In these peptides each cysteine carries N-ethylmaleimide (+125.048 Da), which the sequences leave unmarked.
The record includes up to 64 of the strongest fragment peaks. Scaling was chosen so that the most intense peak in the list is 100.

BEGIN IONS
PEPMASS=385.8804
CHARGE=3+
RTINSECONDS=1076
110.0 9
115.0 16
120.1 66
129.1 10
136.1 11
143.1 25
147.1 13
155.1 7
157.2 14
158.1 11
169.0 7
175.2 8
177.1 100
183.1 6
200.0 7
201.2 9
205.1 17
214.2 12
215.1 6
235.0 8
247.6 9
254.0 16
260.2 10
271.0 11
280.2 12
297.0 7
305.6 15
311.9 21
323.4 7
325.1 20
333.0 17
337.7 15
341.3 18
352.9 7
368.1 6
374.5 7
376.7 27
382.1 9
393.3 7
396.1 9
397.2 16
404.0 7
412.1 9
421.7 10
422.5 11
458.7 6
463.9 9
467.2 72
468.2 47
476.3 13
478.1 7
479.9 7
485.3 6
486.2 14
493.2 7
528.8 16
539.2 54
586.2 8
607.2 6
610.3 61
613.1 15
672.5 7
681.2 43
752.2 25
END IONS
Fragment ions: 147.1 [y1 +K] | 260.2 [y2 +I] | 397.2 [y3 +H] | 468.2 [y4 +A] | 539.2 [y5 +A] | 610.3 [y6 +A] | 305.6 [y6^2+] | 681.2 [y7 +A] | 341.3 [y7^2+] | 376.7 [y8^2+ +A] | 412.1 [y9^2+ +A] | 476.3 [y10^2+ +Q] | 205.1 [b2 +GF] | 333.0 [b3 +Q] | 404.0 [b4 +A] | 177.1 [a2] | 110.0 [imm H] | 120.1 [imm F]
Matches: {"GFQAAAAAAHIK": "confident, 99%"}
Modified residues: none
Elemental formula: C52H82N16O14
Monoisotopic mass: 1154.6196 Da
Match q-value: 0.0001
Measured neutral mass: 1154.619 Da

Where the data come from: Protein cleavage by trypsin. Tandem mass spectra were obtained on Orbitrap Fusion Lumos by means of HCD fragmentation. Low-resolution MS/MS; allow 0.5 m/z on fragment masses.